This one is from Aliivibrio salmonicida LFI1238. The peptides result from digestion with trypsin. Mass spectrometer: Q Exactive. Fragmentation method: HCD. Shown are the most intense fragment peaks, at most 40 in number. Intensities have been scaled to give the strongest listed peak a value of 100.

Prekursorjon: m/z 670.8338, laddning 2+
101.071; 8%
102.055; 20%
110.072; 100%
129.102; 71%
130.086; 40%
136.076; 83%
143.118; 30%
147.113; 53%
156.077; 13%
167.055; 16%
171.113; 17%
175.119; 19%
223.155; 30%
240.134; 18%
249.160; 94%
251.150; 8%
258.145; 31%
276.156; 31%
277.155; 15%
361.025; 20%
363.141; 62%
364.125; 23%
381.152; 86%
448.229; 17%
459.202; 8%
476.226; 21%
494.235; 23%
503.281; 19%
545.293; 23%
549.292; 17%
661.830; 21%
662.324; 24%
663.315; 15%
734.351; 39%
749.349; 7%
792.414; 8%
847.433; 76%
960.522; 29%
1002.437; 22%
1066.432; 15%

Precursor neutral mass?
Neutral mass: 1339.653 Da; formula: (m/z − 1.00728) × 2.

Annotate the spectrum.
147.11 y_1+ +K; 276.16 y_2+ +E; 503.28 y_5+ +GGI; 663.32 y_6+ +C(cam); 734.35 y_7+ +A; 847.43 y_8+ +I; 960.52 y_9+ +I; 549.29 y_10++ +H; 381.15 b_3+ +ENH; 494.24 b_4+ +I; 129.10 y_1-H2O+; 130.09 y_1-NH3+; 258.15 y_2-H2O+; 363.14 b_3-H2O+; 364.13 b_3-NH3+; 476.23 b_4-H2O+; 102.06 a_1+; 661.83 p-H2O++; 662.32 p-NH3++; 143.12 internal GI-CO; 171.11 internal GI; 223.16 internal HI-CO; 251.15 internal HI; 110.07 immonium H

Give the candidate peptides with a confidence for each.
ENHIIAC(cam)GGIEK, probability 99%

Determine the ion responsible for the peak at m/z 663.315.
Assignment for m/z 663.315: y_6+, i.e. the last 6 residues (CGGIEK), charge 1+.

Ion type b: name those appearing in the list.
b3 and b4.

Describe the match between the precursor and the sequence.
Theoretical m/z 670.8350; mass error -1.8 ppm.

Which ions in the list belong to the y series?
y1, y2, y5, y6, y7, y8, y9 and y10.